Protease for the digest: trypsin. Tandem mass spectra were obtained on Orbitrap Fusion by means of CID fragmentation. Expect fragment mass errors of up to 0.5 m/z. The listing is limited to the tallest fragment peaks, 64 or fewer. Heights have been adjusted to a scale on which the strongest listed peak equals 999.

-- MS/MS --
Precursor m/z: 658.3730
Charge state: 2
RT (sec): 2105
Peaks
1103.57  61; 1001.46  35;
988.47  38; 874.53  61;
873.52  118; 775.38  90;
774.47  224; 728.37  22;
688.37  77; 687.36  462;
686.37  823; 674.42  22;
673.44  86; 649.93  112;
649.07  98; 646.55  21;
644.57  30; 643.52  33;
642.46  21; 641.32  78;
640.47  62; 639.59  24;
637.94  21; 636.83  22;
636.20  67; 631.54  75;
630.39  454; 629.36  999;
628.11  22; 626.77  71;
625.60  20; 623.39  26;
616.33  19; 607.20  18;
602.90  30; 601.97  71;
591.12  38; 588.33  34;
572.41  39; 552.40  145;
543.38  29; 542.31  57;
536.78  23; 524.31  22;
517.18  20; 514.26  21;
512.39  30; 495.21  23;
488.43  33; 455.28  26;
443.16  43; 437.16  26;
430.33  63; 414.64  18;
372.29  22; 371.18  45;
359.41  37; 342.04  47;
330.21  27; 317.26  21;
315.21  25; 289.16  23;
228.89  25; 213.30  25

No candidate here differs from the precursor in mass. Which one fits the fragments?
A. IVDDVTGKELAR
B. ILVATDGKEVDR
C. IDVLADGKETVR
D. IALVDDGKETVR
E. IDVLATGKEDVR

A (IVDDVTGKELAR).

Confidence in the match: 99%
Interpreted peaks: 488.43: y4, 616.33: y5, 673.44: y6, 774.47: y7, 873.52: y8, 988.47: y9, 1103.57: y10, 552.40: y10^2, 213.30: b2, 443.16: b4, 542.31: b5, 524.31: b5-H2O, 514.26: a5, 649.07: precursor-H2O^2, 674.42: y6 isotope, 775.38: y7 isotope, 874.53: y8 isotope